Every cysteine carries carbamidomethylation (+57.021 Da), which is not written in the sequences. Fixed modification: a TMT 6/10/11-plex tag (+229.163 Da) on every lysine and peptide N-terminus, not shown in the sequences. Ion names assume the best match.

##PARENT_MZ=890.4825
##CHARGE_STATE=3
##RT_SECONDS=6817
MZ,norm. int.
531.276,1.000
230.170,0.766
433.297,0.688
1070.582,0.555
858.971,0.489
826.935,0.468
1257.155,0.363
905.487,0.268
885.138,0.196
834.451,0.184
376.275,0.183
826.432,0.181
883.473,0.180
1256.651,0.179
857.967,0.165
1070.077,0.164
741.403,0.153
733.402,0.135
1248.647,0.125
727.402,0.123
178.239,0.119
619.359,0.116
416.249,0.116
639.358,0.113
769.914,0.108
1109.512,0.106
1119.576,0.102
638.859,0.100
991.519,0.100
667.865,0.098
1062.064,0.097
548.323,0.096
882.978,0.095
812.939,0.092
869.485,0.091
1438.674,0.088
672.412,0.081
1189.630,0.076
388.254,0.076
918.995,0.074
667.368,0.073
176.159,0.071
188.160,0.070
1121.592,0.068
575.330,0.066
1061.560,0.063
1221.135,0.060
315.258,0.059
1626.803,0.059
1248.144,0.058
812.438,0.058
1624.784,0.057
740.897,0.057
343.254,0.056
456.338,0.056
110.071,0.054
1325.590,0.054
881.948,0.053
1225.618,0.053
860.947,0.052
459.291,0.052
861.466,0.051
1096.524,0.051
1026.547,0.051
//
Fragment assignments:
intact tag 230.170
y1 376.275
a1 388.254
b1 416.249
y2 433.297
b2 531.276
y3 548.323
y4 619.359
b6^2 638.859
b6^2 13C 639.358
b7^2 667.368
b7^2 13C 667.865
y5 733.402
b8^2 740.897
b10^2 826.432
y6 834.451
b11^2 882.978
b11^2 13C 883.473
y7 905.487
b15^2 1061.560
b15^2 13C 1062.064
y16^2 1070.077
y10 1189.630
Assignment: WDPYKQGFGNIATNADGK (prob. 99%)
Mods: only the fixed ones; Molecular formula: C113[13C]12H188N27[15N]3O34; Theoretical neutral mass: 2668.4218 Da; Error: +1.5 ppm; Explained intensity: 50%; Protein: Fibrinogen beta chain (FGB, A0ABI7Z0Z5); Organism: Felis catus; Neutral mass: 2668.426 Da

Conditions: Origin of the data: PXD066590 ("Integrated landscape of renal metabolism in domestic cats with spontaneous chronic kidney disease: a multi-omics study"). Source organism: Felis catus. Sample details: material: kidney medulla. The digestion used trypsin. Note that the instrument was Orbitrap Fusion Lumos.